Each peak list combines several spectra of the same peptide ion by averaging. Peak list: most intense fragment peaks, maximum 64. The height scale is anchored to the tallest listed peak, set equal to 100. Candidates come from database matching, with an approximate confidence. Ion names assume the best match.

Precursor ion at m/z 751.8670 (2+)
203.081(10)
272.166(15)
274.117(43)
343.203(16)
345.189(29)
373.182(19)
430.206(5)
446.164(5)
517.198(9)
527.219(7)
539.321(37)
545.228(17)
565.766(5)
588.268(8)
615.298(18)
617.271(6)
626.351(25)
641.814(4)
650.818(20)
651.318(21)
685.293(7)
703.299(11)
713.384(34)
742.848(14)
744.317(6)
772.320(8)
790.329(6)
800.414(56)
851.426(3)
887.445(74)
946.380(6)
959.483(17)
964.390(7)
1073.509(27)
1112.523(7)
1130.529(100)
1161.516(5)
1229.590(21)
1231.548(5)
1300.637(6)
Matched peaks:
203.081 b2
272.166 y2
274.117 b3
343.203 y3
345.189 a4
373.182 b4
430.206 b5
527.219 b6-H2O
539.321 y5
545.228 b6
565.766 y12²⁺
615.298 y13²⁺
626.351 y6
641.814 y14-H2O²⁺
650.818 y14²⁺
651.318 y14²⁺ 13C
685.293 b8-H2O
703.299 b8
713.384 y7
742.848 parent-H2O²⁺
772.320 b9-H2O
790.329 b9
800.414 y8
887.445 y9
946.380 b11-H2O
964.390 b11
1073.509 y11
1112.523 y12-H2O
1130.529 y12
1229.590 y13
1231.548 b14
1300.637 y14
Sequence: MAAVGDASSSSPVAPR
Confidence: secure
Modifications: none
Bonds covered: 12 of 15
Order not fixed by the main ion series: M1-A2, P12-V13, P15-R16

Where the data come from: The specimen is from Zea mays. Fragmentation: CID.